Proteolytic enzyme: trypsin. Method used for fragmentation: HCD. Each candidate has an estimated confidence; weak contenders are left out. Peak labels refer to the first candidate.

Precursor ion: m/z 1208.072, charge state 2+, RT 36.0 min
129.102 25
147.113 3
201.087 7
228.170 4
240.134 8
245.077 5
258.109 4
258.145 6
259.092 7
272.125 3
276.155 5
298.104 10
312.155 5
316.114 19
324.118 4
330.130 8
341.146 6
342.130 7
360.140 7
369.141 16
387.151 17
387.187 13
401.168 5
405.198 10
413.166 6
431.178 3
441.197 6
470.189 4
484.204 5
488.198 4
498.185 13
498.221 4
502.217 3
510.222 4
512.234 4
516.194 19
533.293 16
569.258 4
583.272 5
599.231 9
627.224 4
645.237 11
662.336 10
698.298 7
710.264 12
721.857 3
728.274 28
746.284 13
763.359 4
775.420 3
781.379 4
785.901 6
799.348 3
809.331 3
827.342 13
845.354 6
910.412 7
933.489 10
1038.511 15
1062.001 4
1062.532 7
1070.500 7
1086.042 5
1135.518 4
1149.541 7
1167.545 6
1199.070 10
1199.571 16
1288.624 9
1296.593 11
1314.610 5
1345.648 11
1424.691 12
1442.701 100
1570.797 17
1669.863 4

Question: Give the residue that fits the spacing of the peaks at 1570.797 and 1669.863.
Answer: For a gap of 99.066, the match is valine (V), with residue mass 99.068.

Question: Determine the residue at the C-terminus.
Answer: Lysine, i.e. K.

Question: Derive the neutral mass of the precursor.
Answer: The neutral mass is 2414.129 Da, from (m/z − 1.00728) × 2.

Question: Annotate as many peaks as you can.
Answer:
ion	m/z
y1+ +K	147.113
y2+ +E	276.155
y3+ +E	405.198
y4+ +K	533.293
y5+ +E	662.336
y6+ +L	775.420
y8+ +GT	933.489
y9+ +E	1062.532
y11+ +PE	1288.624
y12+ +G	1345.648
y13+ +P	1442.701
y13++	721.857
y14+ +K	1570.797
y14++	785.901
y15+ +V	1669.863
y20++	1086.042
b2+ +ED	245.077
b3+ +A	316.114
b4+ +A	387.151
b5+ +E	516.194
b6+ +E	645.237
b7+ +T	746.284
b8+ +V	845.354
b10+ +KP	1070.500
y1-H2O+	129.102
y2-H2O+	258.145
y3-H2O+	387.187
y13-H2O+	1424.691
b3-H2O+	298.104
b4-H2O+	369.141
b5-H2O+	498.185
b6-H2O+	627.224
b7-H2O+	728.274
b8-H2O+	827.342
a5+	488.198
precursor-H2O++	1199.070
precursor-NH3++	1199.571
internal AE	201.087
internal VK	228.170
internal DAA	258.109
internal EE	259.092
internal AAE	272.125
internal AEE	330.130
internal EET-H2O	342.130
internal EET	360.140
internal AAEE	401.168
internal GPEE	413.166
internal AEET	431.178
internal PGPEE	510.222

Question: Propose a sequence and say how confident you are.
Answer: {"EDAAEETVKPGPEEGTLEKEEK": "99%"}